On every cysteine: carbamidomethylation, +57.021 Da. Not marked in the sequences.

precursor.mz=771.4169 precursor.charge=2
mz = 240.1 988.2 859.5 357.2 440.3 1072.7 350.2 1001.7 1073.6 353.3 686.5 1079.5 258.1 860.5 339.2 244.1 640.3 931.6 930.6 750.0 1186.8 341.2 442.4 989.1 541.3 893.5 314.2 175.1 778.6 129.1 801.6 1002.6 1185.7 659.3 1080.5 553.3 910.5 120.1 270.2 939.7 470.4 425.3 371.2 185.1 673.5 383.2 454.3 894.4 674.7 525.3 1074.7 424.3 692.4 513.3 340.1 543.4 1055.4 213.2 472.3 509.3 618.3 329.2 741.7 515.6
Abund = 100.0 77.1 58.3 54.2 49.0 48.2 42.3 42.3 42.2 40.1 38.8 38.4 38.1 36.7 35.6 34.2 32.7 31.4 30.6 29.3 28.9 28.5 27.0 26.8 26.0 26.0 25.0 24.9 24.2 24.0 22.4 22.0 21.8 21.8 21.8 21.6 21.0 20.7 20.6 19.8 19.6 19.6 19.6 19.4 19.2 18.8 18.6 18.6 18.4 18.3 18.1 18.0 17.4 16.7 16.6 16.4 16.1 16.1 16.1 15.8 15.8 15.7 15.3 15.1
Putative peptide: NELLAAAGESAAAVVR
Estimated confidence: very strong
Other possibilities: nothing close
Chemical formula: C65H112N20O23; Backbone bonds with an ion: 8 of 15; Order not shown by the fragments: N1-E2, G8-E9, S10-V15
Peak identities:
m/z 175.1: y1
m/z 673.5: y7
m/z 859.5: y9
m/z 930.6: y10
m/z 1001.7: y11
m/z 1072.7: y12
m/z 1185.7: y13
m/z 244.1: b2
m/z 357.2: b3
m/z 470.4: b4
m/z 541.3: b5
m/z 339.2: b3-H2O
m/z 329.2: a3
m/z 442.4: a4
m/z 513.3: a5
m/z 860.5: y9 iso1
m/z 1002.6: y11 iso1

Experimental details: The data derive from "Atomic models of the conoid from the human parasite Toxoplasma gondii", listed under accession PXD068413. Organism: Toxoplasma gondii. Cleavage enzyme: trypsin. The mass spectrometer used for acquisition was Orbitrap Eclipse. Low-resolution MS/MS; allow 0.5 m/z on fragment masses.